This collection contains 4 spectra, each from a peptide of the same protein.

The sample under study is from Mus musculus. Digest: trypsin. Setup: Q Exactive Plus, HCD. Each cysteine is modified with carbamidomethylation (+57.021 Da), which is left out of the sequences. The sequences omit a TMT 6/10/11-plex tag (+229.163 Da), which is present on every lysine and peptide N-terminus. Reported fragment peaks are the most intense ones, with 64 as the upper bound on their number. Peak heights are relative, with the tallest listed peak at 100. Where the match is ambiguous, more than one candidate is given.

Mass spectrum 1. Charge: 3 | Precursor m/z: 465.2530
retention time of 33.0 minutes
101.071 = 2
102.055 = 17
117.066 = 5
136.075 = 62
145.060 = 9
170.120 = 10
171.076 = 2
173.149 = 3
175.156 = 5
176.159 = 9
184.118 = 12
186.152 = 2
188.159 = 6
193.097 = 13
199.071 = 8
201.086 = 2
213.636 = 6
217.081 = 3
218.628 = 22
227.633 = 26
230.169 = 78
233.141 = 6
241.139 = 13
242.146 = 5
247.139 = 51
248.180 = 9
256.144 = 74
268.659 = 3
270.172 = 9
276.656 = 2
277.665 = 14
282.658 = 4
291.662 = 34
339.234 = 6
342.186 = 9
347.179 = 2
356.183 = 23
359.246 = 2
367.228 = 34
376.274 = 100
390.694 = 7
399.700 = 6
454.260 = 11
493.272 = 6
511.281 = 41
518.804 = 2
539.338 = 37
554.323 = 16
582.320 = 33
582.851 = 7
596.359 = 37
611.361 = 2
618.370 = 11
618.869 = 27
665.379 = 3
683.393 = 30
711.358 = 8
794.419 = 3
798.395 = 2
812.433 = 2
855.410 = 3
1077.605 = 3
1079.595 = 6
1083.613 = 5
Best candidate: HSGAESGYK
P(correct): 99%
Fragment annotation:
376.274 → y1+ +K
539.338 → y2+ +Y
270.172 → y2++
596.359 → y3+ +G
683.393 → y4+ +S
812.433 → y5+ +E
367.228 → b1+ +H
184.118 → b1++
454.260 → b2+ +S
227.633 → b2++
511.281 → b3+ +G
256.144 → b3++
582.320 → b4+ +A
291.662 → b4++
711.358 → b5+ +E
356.183 → b5++
798.395 → b6+ +S
399.700 → b6++
855.410 → b7+ +G
359.246 → y1-NH3+
665.379 → y4-H2O+
794.419 → y5-H2O+
218.628 → b2-H2O++
493.272 → b3-H2O+
247.139 → b3-H2O++
282.658 → b4-H2O++
347.179 → b5-H2O++
390.694 → b6-H2O++
339.234 → a1+
554.323 → a4+
117.066 → internal SG-CO
145.060 → internal SG
199.071 → internal ES-H2O
201.086 → internal AE
217.081 → internal ES
102.055 → immonium E
136.075 → immonium Y
230.169 → tag ion

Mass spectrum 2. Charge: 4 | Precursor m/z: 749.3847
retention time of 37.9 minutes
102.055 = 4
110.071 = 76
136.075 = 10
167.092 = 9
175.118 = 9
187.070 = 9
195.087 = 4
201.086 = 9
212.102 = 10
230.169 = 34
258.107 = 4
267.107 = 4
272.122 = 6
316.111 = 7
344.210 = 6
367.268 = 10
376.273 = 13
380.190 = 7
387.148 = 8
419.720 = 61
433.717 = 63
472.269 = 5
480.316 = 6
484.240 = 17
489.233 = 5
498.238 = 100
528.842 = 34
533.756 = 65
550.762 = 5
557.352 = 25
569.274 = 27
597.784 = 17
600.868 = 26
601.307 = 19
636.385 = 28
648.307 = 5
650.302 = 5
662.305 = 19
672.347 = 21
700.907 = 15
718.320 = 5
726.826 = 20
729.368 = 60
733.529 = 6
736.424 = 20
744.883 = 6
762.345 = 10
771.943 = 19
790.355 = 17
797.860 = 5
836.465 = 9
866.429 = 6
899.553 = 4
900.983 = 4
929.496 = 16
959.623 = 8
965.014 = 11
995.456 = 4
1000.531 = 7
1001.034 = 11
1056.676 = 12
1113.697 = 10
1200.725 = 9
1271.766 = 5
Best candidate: NQEAGHEAAGEEAAEASGPPEKK
P(correct): 99%
Fragment annotation:
376.273 → y1+ +K
733.529 → y2+ +K
367.268 → y2++
959.623 → y4+ +PE
480.316 → y4++
1056.676 → y5+ +P
528.842 → y5++
1113.697 → y6+ +G
557.352 → y6++
1200.725 → y7+ +S
600.868 → y7++
1271.766 → y8+ +A
636.385 → y8++
700.907 → y9++ +E
736.424 → y10++ +A
771.943 → y11++ +A
836.465 → y12++ +E
900.983 → y13++ +E
929.496 → y14++ +G
965.014 → y15++ +A
1000.531 → y16++ +A
344.210 → b1+ +N
472.269 → b2+ +Q
601.307 → b3+ +E
672.347 → b4+ +A
729.368 → b5+ +G
866.429 → b6+ +H
433.717 → b6++
498.238 → b7++ +E
533.756 → b8++ +A
569.274 → b9++ +A
597.784 → b10++ +G
662.305 → b11++ +E
726.826 → b12++ +E
762.345 → b13++ +A
797.860 → b14++ +A
489.233 → b7-H2O++
718.320 → b12-NH3++
744.883 → precursor-H2O++++
167.092 → internal GH-CO
187.070 → internal GE
195.087 → internal GH
201.086 → internal EA
258.107 → internal QE
267.107 → internal HE
272.122 → internal EAA
316.111 → internal GEE
387.148 → internal AGEE
102.055 → immonium E
110.071 → immonium H
230.169 → tag ion
1001.034 → y16++ isotope

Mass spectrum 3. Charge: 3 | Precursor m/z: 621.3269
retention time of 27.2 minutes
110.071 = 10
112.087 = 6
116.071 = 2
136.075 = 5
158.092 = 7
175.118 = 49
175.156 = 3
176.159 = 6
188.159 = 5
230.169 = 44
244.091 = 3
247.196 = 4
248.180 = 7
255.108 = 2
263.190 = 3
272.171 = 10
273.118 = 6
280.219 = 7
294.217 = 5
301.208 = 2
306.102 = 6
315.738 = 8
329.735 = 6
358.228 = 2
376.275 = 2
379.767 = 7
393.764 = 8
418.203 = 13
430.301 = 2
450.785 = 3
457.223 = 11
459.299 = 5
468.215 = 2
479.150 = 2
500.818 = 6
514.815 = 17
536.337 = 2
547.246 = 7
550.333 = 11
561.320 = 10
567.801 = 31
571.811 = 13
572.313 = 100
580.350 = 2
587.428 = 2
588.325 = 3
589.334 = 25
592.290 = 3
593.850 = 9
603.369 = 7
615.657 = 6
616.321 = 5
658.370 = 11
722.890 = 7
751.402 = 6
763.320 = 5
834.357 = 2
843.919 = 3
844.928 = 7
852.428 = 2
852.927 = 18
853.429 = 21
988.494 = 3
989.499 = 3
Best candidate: KAQGGQASEEGADR
P(correct): 99%
Fragment annotation:
175.118 → y1+ +R
418.203 → y4+ +GAD
547.246 → y5+ +E
763.320 → y7+ +SE
834.357 → y8+ +A
587.428 → b1+ +K
294.217 → b1++
329.735 → b2++ +A
393.764 → b3++ +Q
450.785 → b5++ +GG
514.815 → b6++ +Q
550.333 → b7++ +A
593.850 → b8++ +S
658.370 → b9++ +E
722.890 → b10++ +E
751.402 → b11++ +G
158.092 → y1-NH3+
273.118 → y2-NH3+
615.657 → precursor-NH3+++
244.091 → internal GAD
112.087 → immonium R-NH3
230.169 → tag ion

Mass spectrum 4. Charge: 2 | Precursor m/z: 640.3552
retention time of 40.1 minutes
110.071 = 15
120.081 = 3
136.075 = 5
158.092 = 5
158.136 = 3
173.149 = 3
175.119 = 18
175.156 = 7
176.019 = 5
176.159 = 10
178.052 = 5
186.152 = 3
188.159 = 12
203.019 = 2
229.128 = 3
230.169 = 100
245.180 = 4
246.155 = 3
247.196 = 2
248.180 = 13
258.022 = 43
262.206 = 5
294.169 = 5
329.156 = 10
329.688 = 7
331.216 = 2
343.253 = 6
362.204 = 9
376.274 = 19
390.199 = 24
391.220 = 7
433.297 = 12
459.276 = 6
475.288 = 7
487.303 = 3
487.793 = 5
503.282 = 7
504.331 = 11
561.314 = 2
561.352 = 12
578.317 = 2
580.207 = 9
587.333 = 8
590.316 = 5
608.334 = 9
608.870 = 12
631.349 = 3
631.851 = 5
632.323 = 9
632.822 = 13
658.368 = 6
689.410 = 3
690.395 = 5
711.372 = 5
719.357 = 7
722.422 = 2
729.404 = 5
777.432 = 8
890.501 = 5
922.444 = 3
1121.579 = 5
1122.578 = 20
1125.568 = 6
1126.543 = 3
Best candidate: CISEGQK
P(correct): 99%
Fragment annotation:
376.274 → y1+ +K
504.331 → y2+ +Q
561.352 → y3+ +G
690.395 → y4+ +E
777.432 → y5+ +S
390.199 → b1+ +C
503.282 → b2+ +I
590.316 → b3+ +S
719.357 → b4+ +E
487.303 → y2-NH3+
362.204 → a1+
475.288 → a2+
631.349 → precursor-H2O++
230.169 → tag ion

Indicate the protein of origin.
Cell growth-regulating nucleolar protein (Lyar, Q08288).

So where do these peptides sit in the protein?
CISEGQK (51-57), NQEAGHEAAGEEAAEASGPPEKK (223-245), KAQGGQASEEGADR (246-259), HSGAESGYK (284-292).

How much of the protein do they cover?
53/388 residues (14%).